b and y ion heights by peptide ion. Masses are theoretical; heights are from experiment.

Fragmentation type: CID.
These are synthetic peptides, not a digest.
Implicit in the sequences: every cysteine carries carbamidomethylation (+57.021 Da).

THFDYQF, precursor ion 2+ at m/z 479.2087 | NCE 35
166.086	41	y_1
239.114	2	b_2
294.145	3	y_2
396.669	37	b_6++
457.208	4	y_3
501.209	5	b_4
664.273	13	b_5
719.304	1	y_5
792.331	100	b_6

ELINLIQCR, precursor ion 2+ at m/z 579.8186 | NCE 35
175.119	4	y_1
243.134	14	b_2
335.150	30	y_2
356.218	7	b_3
402.213	8	y_6++
458.755	27	y_7++
463.208	100	y_3
470.261	10	b_4
515.297	3	y_8++
576.292	5	y_4
583.345	2	b_5
689.376	21	y_5
696.429	15	b_6
803.419	51	y_6
824.488	6	b_7
916.503	13	y_7
984.518	2	b_8

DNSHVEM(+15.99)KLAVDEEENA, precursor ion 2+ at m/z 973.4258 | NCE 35
333.140	3	y_3
454.168	10	b_4
462.183	5	y_4
535.750	4	b_9++
553.237	22	b_5
571.269	5	b_10++
591.226	6	y_5
620.803	5	b_11++
678.317	9	b_12++
682.279	27	b_6
697.311	1	y_12++
706.253	25	y_6
742.838	8	b_13++
746.845	3	y_13++
805.321	22	y_7
807.359	23	b_14++
815.375	21	y_14++
829.315	19	b_7
858.891	23	y_15++
871.881	68	b_15++
876.358	19	y_8
915.912	29	y_16++
928.902	100	b_16++
957.409	16	b_8
989.442	6	y_9
1070.494	22	b_9
1117.537	10	y_10
1141.531	39	b_10
1240.599	92	b_11
1264.573	12	y_11
1355.626	31	b_12
1393.615	23	y_12
1484.669	10	b_13
1492.684	9	y_13
1613.711	4	b_14
1742.754	1	b_15

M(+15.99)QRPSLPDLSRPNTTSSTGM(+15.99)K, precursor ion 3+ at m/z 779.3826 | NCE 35
649.338	25	b_11++
698.348	100	y_13++
727.329	12	y_7
729.371	12	b_6
941.451	75	b_8
942.420	38	y_9
952.973	25	y_18++
993.489	12	b_18++
1095.518	25	b_20++

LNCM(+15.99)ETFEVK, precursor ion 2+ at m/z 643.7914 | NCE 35
228.134	10	b_2
246.181	18	y_2
375.224	12	y_3
376.695	4	y_6++
388.165	8	b_3
450.213	2	y_7++
522.292	19	y_4
530.228	100	y_8++
535.200	8	b_4
587.249	60	y_9++
623.340	48	y_5
664.243	5	b_5
752.383	18	y_6
765.291	6	b_6
899.418	26	y_7
912.359	8	b_7
1041.402	12	b_8
1059.448	46	y_8
1140.470	25	b_9
1173.491	4	y_9

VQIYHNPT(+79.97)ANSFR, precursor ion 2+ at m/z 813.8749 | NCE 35
322.187	2	y_2
341.218	3	b_3
388.160	4	y_6++
409.219	4	y_3
426.722	3	b_7++
436.687	2	y_7++
504.282	5	b_4
523.262	8	y_4
552.747	2	b_9++
562.238	5	y_9++
594.299	21	y_5
609.769	2	b_10++
641.341	14	b_5
643.769	8	y_10++
653.285	1	b_11++
700.311	13	y_11++
755.383	100	b_6
775.313	13	y_6
872.366	13	y_7
986.409	11	y_8
1104.487	2	b_9
1123.468	6	y_9
1218.530	2	b_10
1286.531	4	y_10
1452.631	1	b_12

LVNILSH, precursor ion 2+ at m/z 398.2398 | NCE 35
156.077	2	y_1
213.160	34	b_2
243.109	4	y_2
292.164	2	y_5++
327.203	8	b_3
341.698	8	y_6++
356.193	12	y_3
440.287	7	b_4
469.277	8	y_4
553.371	2	b_5
583.320	100	y_5
682.388	5	y_6

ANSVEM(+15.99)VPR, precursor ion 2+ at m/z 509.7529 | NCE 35
175.119	11	y_1
186.087	15	b_2
272.172	42	y_2
273.119	11	b_3
371.240	15	y_3
372.188	7	b_4
373.697	4	y_6++
417.213	21	y_7++
474.234	21	y_8++
501.230	100	b_5
518.276	12	y_4
647.318	83	y_5
648.266	31	b_6
746.387	28	y_6
747.334	22	b_7
833.419	47	y_7
844.387	6	b_8

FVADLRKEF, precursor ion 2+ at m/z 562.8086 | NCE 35
166.086	1	y_1
247.144	28	b_2
318.181	4	b_3
346.708	22	y_5++
404.222	4	y_6++
415.748	3	b_7++
423.224	4	y_3
433.208	8	b_4
439.740	72	y_7++
480.269	67	b_8++
489.274	63	y_8++
546.292	5	b_5
579.325	8	y_4
692.409	44	y_5
702.393	5	b_6
807.436	24	y_6
830.488	14	b_7
878.473	100	y_7
959.531	3	b_8
977.541	3	y_8